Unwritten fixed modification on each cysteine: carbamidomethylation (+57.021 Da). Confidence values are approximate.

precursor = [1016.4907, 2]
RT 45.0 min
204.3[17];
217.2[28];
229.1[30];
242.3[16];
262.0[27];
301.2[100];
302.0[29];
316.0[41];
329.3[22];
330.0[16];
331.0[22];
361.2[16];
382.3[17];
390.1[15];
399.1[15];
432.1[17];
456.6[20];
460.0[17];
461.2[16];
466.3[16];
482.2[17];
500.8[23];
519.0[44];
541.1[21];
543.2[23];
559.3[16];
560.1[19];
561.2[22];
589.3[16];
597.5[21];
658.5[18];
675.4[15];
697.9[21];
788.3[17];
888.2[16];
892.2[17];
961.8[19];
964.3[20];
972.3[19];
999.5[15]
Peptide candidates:
* TDVFNGGITYSGSTISMPGK (very likely, 90%)
Monoisotopic mass: 2030.9619 Da; Precursor error: +2.4 ppm; Intensity explained: 34%; Source protein: L-Ala-D/L-Glu epimerase (ykfB, O34508); Species: Bacillus subtilis
Marked peaks: 301.2 y3 | 432.1 y4 | 519.0 y5 | 964.3 y10 | 217.2 b2 | 316.0 b3 | 559.3 b5-H2O | 560.1 b5-NH3 | 888.2 b9-NH3

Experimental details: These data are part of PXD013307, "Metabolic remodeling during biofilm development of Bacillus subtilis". Source species: Bacillus subtilis subsp. subtilis NCIB 3610 = ATCC 6051 = DSM 10. Recorded for this sample: strain: NCIB 3610; material: pellicle biofilm cells; time: 32 h. Digestion protease: trypsin. Fragmentation by HCD. Fragments were measured at unit resolution, so match them within 0.5 m/z.